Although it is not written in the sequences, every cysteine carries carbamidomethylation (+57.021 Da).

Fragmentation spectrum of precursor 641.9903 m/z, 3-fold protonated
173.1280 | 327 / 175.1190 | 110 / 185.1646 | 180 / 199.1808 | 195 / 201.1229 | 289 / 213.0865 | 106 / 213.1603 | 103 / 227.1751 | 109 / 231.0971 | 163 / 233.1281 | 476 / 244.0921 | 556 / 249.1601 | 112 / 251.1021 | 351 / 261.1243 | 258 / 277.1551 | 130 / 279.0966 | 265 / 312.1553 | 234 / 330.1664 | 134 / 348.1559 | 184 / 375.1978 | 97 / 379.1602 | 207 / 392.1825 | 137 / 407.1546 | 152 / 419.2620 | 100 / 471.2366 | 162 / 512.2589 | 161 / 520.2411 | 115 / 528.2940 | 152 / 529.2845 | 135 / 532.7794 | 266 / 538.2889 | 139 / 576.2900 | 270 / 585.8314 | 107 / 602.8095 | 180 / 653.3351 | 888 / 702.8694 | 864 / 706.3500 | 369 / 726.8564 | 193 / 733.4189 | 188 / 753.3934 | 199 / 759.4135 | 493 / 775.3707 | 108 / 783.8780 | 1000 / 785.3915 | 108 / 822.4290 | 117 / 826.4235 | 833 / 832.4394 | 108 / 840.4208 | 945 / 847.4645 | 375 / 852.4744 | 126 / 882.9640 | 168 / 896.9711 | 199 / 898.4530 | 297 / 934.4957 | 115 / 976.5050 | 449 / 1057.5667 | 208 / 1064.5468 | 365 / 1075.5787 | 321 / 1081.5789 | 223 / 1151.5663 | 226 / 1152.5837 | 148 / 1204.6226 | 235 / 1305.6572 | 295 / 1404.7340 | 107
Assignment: GADYLVTEVENGGSLGSKK, 99%
Formula: C82H134N22O31
Monoisotopic mass: 1922.9585 Da
Precursor error: -4.9 ppm
Cleavages seen: 11 of 18
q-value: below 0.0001
Stretches of unproven order: G1-A2, G12-L15, G16-K19
Fragment annotation: 244.09 [b3] | 312.16 [internal VTE-H2O] | 330.17 [internal VTE] | 379.16 [a4] | 392.18 [internal DYL] | 407.15 [b4] | 419.26 [y4] | 520.24 [b5] | 529.28 [y11-H2O 2+] | 538.29 [y11 2+] | 602.81 [y12 2+] | 653.34 [y13 2+] | 702.87 [y14 2+] | 733.42 [y8] | 759.41 [y15 2+] | 832.44 [y16-NH3 2+] | 847.46 [y9] | 898.45 [y17 2+] | 976.51 [y10] | 1057.57 [y11-H2O] | 1075.58 [y11] | 1204.62 [y12] | 1305.66 [y13] | 1404.73 [y14]

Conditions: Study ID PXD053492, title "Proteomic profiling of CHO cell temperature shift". organism=Cricetulus griseus. Sample details: strain: CHO-K1 (monoclonal antibody producing); material: cells; medium: SFM-II; treatment: 37 °C (no shift). Digested with trypsin. Spectra from Orbitrap Eclipse, fragmentation method HCD.